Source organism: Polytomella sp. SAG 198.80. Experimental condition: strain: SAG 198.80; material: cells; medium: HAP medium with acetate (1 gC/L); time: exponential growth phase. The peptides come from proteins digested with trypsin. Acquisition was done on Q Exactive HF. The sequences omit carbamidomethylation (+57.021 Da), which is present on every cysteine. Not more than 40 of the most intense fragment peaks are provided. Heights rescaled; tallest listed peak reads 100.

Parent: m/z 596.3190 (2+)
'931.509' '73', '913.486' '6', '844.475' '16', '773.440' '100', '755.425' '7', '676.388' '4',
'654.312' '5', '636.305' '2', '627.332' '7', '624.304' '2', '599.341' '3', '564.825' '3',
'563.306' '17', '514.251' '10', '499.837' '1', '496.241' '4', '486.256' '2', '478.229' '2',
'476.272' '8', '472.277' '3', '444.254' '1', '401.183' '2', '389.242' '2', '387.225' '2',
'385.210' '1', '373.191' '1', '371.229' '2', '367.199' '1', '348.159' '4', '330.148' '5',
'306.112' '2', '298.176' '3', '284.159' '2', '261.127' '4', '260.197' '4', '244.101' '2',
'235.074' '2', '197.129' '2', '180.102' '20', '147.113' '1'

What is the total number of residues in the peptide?
The peptide has 11 residues.

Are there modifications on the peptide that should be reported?
Yes, it bears oxidation on M2.

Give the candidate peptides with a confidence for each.
LM[+15.9949]SAPLSSELK (confidence 0.99)

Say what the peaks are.
773.440 [y7+], 931.509 [y9+], 563.306 [y5+], 844.475 [y8+], 514.251 [internal PLSSE], 476.272 [y4+], 627.332 [internal PLSSEL], 755.425 [y7-H2O+], 330.148 [b3-H2O+], 676.388 [y6+], 260.197 [y2+], 348.159 [b3+], 261.127 [b2+], 298.176 [internal PLS], 235.074 [internal M[+15.9949]S], 197.129 [b2-CH4SO+], 306.112 [internal M[+15.9949]SA], 387.225 [y7++], 401.183 [b4-H2O+], 284.159 [b3-CH4SO+], 389.242 [y3+], 371.229 [y3-H2O+], 147.113 [y1+], 385.210 [internal PLSS]